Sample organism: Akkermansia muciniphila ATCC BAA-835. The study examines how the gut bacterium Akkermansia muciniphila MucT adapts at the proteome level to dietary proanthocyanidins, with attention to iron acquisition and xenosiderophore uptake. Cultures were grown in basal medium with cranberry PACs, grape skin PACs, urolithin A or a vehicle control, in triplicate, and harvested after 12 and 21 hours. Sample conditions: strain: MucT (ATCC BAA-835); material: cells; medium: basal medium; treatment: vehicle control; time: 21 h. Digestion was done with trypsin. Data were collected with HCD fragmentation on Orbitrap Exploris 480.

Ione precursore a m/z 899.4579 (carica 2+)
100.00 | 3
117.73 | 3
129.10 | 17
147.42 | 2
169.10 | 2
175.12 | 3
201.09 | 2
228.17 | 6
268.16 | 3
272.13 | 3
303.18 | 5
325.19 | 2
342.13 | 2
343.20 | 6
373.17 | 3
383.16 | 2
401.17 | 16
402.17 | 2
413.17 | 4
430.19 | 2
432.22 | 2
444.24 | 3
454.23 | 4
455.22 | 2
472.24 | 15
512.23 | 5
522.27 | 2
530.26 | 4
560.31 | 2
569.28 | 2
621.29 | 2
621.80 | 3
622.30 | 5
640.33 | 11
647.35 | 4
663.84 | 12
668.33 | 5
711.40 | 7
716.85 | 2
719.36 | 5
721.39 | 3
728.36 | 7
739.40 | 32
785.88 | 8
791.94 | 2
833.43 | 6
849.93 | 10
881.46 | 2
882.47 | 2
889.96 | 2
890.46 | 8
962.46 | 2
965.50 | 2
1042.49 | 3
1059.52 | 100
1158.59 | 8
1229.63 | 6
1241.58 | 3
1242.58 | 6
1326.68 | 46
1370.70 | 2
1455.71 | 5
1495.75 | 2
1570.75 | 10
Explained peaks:
1059.52  y8
1326.68  y11
739.40  b7
472.24  b4
663.84  y11(2+)
640.33  b6
849.93  y14(2+)
1570.75  y13
785.88  y13(2+)
890.46  parent-18(2+)
1158.59  y9
711.40  a7
728.36  y12(2+)
228.17  b2
343.20  b3
1229.63  y10
833.43  y6
303.18  y2
719.36  y12-18(2+)
1455.71  y12
647.35  y5
454.23  b4-18
530.26  y8(2+)
413.17  internal-DEPA
444.24  a4
1042.49  y8-17
268.16  internal-PAV
175.12  y1
721.39  b7-18
169.10  internal-PA
1495.75  b13
965.50  b9
962.46  y7
325.19  b3-18
432.22  y3
455.22  b4-17
560.31  y4
342.13  internal-DEP
Candidate: VKDEPAVPEWSKEQR - 99%
Mods: none; Mass error: -2.5 ppm; Share of listed intensity explained: 79%; Cleavages seen: 14 of 14; Protein match: DNA polymerase III subunit alpha (Amuc_0374, B2UNA1); Protein positions: 950-964; Taxon: Akkermansia muciniphila; Precursor neutral mass: 1796.901 Da